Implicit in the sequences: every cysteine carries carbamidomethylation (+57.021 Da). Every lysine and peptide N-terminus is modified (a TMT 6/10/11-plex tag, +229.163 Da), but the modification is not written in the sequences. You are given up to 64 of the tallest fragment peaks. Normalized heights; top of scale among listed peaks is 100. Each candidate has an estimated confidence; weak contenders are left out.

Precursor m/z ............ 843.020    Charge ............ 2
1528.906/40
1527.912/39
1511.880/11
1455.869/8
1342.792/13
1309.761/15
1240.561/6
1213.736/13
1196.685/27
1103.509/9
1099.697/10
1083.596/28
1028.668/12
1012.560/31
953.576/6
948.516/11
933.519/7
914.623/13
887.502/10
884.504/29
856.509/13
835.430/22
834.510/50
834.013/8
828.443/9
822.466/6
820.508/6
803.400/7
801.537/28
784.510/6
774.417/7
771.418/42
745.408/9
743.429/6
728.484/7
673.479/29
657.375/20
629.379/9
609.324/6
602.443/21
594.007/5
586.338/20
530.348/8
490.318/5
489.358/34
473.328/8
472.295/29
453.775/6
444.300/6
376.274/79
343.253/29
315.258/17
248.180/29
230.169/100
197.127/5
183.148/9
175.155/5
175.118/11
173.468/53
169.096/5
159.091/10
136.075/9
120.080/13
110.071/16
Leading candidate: LENANIQALLK
Certainty: secure, 99%
Mods: only the fixed ones; Molecular formula: C70[13C]8H135N17[15N]2O21; Share of listed intensity explained: 63%; Bond coverage: 10 of 10; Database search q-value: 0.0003; Taxon: Chaetomium thermophilum; Neutral mass: 1684.025 Da
Assigned peaks: 376.274 (y1) | 489.358 (y2) | 602.443 (y3) | 673.479 (y4) | 801.537 (y5) | 914.623 (y6) | 1028.668 (y7) | 1099.697 (y8) | 1213.736 (y9) | 1342.792 (y10) | 343.253 (b1) | 472.295 (b2) | 586.338 (b3) | 657.375 (b4) | 771.418 (b5) | 884.504 (b6) | 1012.560 (b7) | 1083.596 (b8) | 1196.685 (b9) | 1309.761 (b10) | 784.510 (y5-NH3) | 315.258 (a1) | 444.300 (a2) | 629.379 (a4) | 856.509 (a6) | 834.013 (precursor-H2O(2+)) | 834.510 (precursor-NH3(2+)) | 230.169 (intact tag)

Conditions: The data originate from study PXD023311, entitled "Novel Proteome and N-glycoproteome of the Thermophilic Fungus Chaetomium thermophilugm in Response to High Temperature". The material is from Thermochaetoides thermophila. The sample: strain: CGMCC 3.17990; material: mycelium; medium: CCM medium; time: 3 days growth; temperature: 30, 50 and 55 °C mixed in one TMT set; fraction: 17. Proteins were subjected to digestion with trypsin. Fragment spectra were generated by HCD and measured on Q Exactive Plus.